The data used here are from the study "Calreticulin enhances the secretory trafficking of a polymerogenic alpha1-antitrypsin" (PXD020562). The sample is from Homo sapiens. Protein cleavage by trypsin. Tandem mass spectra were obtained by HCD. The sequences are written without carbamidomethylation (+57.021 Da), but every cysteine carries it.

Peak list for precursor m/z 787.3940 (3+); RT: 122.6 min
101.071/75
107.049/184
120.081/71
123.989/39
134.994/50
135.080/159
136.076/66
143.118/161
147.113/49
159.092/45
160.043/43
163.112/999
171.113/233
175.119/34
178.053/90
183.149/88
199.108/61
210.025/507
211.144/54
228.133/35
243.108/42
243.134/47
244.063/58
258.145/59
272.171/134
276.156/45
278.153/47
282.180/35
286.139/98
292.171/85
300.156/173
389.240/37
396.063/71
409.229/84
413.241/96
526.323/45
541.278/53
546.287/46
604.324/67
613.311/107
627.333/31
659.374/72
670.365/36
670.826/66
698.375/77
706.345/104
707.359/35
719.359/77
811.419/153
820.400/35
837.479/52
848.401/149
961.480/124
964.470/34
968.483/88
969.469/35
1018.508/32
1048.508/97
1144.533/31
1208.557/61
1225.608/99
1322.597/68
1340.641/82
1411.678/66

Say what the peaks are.
147.11 is y1+ +K | 276.16 is y2+ +E | 389.24 is y3+ +I | 604.32 is y5+ +SQ | 719.36 is y6+ +D | 848.40 is y7+ +E | 961.48 is y8+ +L | 1048.51 is y9+ +S | 1208.56 is y10+ +C | 1322.60 is y11+ +N | 171.11 is b2+ +AV | 300.16 is b3+ +E | 413.24 is b4+ +L | 526.32 is b5+ +L | 698.38 is b7+ +GD | 258.15 is y2-H2O+ | 143.12 is a2+ | 286.14 is internal LGD | 101.07 is immonium Q

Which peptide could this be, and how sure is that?
AVELLGDIVQNCSLEDSQIEK (0.99)